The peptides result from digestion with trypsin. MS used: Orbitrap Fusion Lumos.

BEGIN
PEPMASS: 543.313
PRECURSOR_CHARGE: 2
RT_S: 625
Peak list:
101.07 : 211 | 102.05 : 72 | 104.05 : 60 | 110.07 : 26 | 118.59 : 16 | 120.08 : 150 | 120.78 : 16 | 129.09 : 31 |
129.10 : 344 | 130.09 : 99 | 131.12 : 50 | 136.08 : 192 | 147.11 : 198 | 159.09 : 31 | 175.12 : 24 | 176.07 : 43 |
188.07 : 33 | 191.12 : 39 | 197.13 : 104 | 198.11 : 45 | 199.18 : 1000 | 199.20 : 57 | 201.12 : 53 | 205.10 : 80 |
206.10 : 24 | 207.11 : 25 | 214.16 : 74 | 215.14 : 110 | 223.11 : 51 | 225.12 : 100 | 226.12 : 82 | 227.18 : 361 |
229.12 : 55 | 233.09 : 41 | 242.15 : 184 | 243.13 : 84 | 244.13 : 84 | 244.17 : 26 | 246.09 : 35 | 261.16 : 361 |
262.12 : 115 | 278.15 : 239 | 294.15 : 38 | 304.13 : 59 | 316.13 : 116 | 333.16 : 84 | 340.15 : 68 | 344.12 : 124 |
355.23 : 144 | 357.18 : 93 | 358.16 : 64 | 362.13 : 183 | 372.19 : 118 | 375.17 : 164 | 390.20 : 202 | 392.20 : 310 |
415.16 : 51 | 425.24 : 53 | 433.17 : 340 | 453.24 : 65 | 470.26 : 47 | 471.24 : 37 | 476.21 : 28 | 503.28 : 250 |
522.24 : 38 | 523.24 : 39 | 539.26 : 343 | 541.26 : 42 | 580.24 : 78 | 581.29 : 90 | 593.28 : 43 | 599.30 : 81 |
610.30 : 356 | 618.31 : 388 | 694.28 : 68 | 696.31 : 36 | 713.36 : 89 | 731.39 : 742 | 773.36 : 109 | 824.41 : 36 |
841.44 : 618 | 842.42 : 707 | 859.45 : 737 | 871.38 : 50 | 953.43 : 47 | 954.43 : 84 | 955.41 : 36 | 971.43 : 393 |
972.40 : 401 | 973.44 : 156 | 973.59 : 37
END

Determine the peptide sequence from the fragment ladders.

The precursor sits at m/z 543.313 with charge 2+, so the neutral mass is 1084.611 Da.

y ladder as read from the C-terminus, with water plus a proton (19.018) as the base:
y1 147.11: +128.09 = K
y2 261.16: +114.05 = N
y3 390.20: +129.04 = E
y4 503.28: +113.08 = L/I
y5 618.31: +115.03 = D
y6 731.39: +113.08 = L/I
y7 859.45: +128.06 = Q
From the last y ion to the whole peptide (MH+): 226.17 = a mass that would fit L/I + L/I

Reading from the N-terminal end, the b series starts at a proton (1.007):
b2 227.18: +226.17 = a mass that would fit L/I + L/I
b3 355.23: +128.05 = Q

Result: [gap 226.17]QLDLENK, incomplete where a mass is shown. Mass does not tell L from I, so L stands for either.

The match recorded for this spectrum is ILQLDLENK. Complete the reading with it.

Gap 226.17 -> IL (226.168)
Total: 1084.613 Da calculated, 1084.611 Da from the precursor.

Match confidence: 99%
Peak assignments:
199.18  a2
731.39  y6
859.45  y7
842.42  y7-NH3
841.44  y7-H2O
618.31  y5
227.18  b2
261.16  y2
129.10  y1-H2O
503.28  y4
101.07  imm(Q)
390.20  y3
147.11  y1
242.15  int LQ
355.23  b3
372.19  y3-H2O
215.14  int LE-CO
225.12  int LE-H2O
130.09  y1-NH3
357.18  int QLD
243.13  int LE
244.13  y2-NH3
214.16  int LQ-CO
102.05  imm(E)
340.15  int DLE-H2O
358.16  int DLE
229.12  int LD
201.12  int LD-CO
470.26  int LQLD
471.24  int LDLE